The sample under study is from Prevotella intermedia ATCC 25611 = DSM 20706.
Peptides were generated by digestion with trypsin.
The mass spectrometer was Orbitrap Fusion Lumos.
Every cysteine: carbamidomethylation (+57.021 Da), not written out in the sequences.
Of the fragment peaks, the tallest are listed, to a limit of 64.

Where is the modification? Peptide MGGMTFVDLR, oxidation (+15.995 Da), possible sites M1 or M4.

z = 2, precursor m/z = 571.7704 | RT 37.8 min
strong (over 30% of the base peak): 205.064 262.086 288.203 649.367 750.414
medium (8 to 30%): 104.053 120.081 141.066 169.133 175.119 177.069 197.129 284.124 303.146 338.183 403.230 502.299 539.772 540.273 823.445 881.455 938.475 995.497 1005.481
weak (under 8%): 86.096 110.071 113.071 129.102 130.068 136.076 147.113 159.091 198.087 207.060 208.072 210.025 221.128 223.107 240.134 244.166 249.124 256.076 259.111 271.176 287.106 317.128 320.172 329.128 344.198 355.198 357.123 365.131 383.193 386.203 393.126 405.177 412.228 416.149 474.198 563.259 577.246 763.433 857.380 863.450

The evidence from b2 at 205.064, b3 at 262.086 and y9 at 995.497 fits M1 and not M4. The modification lies on M1, hence M(ox)GGMTFVDLR.

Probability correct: 99%
Identified fragments: 86.096 (immonium L/I) | 104.053 (immonium M) | 120.081 (immonium F) | 141.066 (b2-CH4SO) | 175.119 (y1) | 177.069 (a2) | 198.087 (b3-CH4SO) | 205.064 (b2) | 221.128 (int(TF-CO)) | 249.124 (int(TF)) | 262.086 (b3) | 271.176 (y2-NH3) | 288.203 (y2) | 329.128 (b4-CH4SO) | 365.131 (a4) | 386.203 (y3-NH3) | 393.126 (b4) | 403.230 (y3) | 502.299 (y4) | 539.772 (precursor-CH4SO(2+)) | 540.273 (precursor-CH4SO(2+) iso1) | 563.259 (precursor-NH3(2+)) | 577.246 (b6-CH4SO) | 649.367 (y5) | 750.414 (y6) | 863.450 (y7-H2O) | 881.455 (y7) | 938.475 (y8) | 995.497 (y9)